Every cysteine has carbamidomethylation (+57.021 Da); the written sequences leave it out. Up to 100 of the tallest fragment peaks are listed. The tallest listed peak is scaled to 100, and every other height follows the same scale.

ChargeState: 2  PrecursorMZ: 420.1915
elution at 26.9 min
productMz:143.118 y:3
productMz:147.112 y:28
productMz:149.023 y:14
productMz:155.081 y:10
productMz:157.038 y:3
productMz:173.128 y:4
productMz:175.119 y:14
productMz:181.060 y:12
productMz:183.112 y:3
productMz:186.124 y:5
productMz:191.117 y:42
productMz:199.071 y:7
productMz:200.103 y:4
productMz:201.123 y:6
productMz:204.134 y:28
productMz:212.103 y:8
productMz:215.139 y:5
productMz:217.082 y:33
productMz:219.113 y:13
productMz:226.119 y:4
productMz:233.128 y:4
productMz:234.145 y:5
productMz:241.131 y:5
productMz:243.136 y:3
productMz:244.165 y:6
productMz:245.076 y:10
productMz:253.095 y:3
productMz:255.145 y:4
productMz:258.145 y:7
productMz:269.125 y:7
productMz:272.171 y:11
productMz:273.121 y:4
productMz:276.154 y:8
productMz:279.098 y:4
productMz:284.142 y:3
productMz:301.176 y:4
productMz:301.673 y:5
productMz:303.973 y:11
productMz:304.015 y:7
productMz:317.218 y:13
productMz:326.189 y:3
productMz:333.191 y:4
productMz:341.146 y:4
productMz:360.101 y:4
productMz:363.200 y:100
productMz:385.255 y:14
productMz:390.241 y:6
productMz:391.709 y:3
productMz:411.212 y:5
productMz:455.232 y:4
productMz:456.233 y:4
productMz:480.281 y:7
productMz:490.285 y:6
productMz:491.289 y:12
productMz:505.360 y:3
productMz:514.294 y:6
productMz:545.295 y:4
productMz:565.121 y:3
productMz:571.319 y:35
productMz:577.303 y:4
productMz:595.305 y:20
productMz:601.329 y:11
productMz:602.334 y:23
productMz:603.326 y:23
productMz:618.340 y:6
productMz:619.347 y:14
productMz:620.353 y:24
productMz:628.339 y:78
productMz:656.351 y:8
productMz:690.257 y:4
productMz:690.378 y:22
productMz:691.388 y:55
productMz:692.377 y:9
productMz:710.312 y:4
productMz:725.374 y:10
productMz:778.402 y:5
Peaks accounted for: 217.082 -> a2; 147.112 -> y1; 204.134 -> y2; 595.305 -> y5; 317.218 -> y3; 245.076 -> b2; 480.281 -> y4; 186.124 -> y2-18; 360.101 -> b3; 577.303 -> y5-18
Possible sequences:
- DEDYLGK - 0.99
Monoisotopic mass: 838.3709 Da; Backbone bonds with an ion: 5 of 6; Protein match: SEC23-interacting protein (SEC23IP, A0AAA9TNE8); Species: Bos taurus; Neutral mass: 838.368 Da; Order not shown by the fragments: D1-E2

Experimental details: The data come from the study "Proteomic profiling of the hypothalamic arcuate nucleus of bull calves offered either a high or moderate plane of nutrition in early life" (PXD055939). The origin of the sample is Bos taurus. Recorded for this sample: material: hypothalamic arcuate nucleus. The protease used was trypsin. Fragmentation: HCD; instrument: Q Exactive HF.